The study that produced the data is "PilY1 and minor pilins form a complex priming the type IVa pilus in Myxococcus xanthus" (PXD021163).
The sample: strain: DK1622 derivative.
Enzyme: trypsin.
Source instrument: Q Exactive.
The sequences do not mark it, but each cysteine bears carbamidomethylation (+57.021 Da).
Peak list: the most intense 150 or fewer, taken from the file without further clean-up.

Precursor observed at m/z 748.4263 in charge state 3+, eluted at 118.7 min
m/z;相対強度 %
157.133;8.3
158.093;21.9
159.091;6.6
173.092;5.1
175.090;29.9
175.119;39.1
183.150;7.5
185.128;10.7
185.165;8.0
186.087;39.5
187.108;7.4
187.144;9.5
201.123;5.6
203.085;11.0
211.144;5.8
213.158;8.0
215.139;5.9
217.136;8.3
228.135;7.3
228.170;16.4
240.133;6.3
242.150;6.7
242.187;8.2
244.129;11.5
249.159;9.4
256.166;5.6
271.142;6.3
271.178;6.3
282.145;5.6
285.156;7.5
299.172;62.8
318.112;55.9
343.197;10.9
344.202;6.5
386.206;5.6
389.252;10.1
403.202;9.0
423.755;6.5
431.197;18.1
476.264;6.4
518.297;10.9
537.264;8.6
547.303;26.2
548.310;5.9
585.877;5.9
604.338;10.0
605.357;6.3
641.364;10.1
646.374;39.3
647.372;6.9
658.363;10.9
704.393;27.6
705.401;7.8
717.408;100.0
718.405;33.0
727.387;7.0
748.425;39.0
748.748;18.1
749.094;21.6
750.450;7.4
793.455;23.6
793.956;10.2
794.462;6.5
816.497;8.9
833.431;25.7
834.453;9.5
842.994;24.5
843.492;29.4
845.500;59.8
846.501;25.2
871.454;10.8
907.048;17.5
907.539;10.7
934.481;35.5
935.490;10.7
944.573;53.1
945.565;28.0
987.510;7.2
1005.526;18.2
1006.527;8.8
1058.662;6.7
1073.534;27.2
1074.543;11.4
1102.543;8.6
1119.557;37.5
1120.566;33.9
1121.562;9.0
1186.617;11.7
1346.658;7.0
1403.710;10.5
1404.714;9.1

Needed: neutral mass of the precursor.
Result 2242.257 Da; calc: (m/z − 1.00728) × 3.

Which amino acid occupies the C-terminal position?
It is arginine (R).

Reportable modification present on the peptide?
No modification to report.

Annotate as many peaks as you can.
y(1) 175.119, y(4) 476.264, y(5) 547.303, y(6) 646.374, y(7) 717.408, y(8) 845.500, y(9) 944.573, y(11)^2+ 585.877, y(15)^2+ 793.455, y(16)^2+ 842.994, y(17)^2+ 907.048, b(2) 203.085, b(3) 318.112, b(4) 431.197, b(6) 658.363, b(10) 1073.534, b(10)^2+ 537.264, b(11) 1186.617, y(1)-NH3 158.093, b(5)-H2O^2+ 271.142, b(7)-H2O 727.387, a(2) 175.090, a(4) 403.202, precursor^3+ 748.425, internal IV-CO 185.165, internal VS 187.108, internal IV 213.158, internal KV 228.170, internal AVA 242.150, internal LK 242.187, y(5) 13C 548.310, y(6) 13C 647.372, y(7) 13C 718.405, y(15)^2+ 13C 793.956, y(15)^2+ 13C2 794.462, y(16)^2+ 13C 843.492, y(8) 13C 846.501, b(10) 13C 1074.543

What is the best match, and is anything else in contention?
AMDLKVSVNDLIVKAVAMAVR
P(correct): 99%
Also possible: none found
Probably mixed in: NAIVSGVVVGNINATESVELTR, charge 3, m/z 748.07; its peaks: b(2) 186.087, b(3) 299.172, y(3) 389.252, y(4) 518.297, b(7) 641.364, y(6) 704.393, y(8) 934.481, y(9) 1005.526, y(13) 1403.710